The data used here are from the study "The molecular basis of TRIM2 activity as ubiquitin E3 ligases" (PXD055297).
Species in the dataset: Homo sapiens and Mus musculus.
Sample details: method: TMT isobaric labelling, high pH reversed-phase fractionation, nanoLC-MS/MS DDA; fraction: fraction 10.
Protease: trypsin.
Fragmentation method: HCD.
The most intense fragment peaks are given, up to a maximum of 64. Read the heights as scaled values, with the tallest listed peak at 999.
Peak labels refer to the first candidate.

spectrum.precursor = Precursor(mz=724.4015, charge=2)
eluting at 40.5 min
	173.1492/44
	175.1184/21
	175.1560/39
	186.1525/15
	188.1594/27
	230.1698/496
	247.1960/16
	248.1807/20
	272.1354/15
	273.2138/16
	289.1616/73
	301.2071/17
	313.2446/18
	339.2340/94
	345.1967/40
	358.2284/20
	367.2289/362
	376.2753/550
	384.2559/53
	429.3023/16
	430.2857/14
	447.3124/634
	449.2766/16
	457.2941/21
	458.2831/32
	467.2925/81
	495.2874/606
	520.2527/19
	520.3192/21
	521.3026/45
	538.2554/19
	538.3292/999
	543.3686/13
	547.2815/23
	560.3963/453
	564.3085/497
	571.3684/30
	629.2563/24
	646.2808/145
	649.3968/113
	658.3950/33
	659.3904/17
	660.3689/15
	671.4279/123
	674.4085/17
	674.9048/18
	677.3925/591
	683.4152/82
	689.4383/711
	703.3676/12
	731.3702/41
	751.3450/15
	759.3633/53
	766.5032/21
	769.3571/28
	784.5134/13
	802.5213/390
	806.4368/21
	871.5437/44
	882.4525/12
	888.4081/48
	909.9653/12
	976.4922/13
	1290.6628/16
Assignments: 230.1698 cleaved tag, 339.2340 a1, 367.2289 b1, 376.2753 y1, 429.3023 y2-H2O, 430.2857 y2-NH3, 447.3124 y2, 467.2925 a2, 495.2874 b2, 543.3686 y3-NH3, 560.3963 y3, 629.2563 b3-NH3, 646.2808 b3, 671.4279 y4-H2O, 689.4383 y4, 731.3702 a4, 759.3633 b4, 784.5134 y5-H2O, 802.5213 y5, 888.4081 b5
Top candidate: (+229.16)-HQC(+47.98)LELAK(+229.16)
Confidence: 0.90
Calculated mass: 1446.7906 Da | Error: -1.5 ppm | Backbone bonds with an ion: 7 of 7 | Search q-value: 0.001 | Protein match: Nuclear pore complex protein Nup107 (Nup107, Q8BH74) | Organism: Mus musculus | Measured neutral mass: 1446.788 Da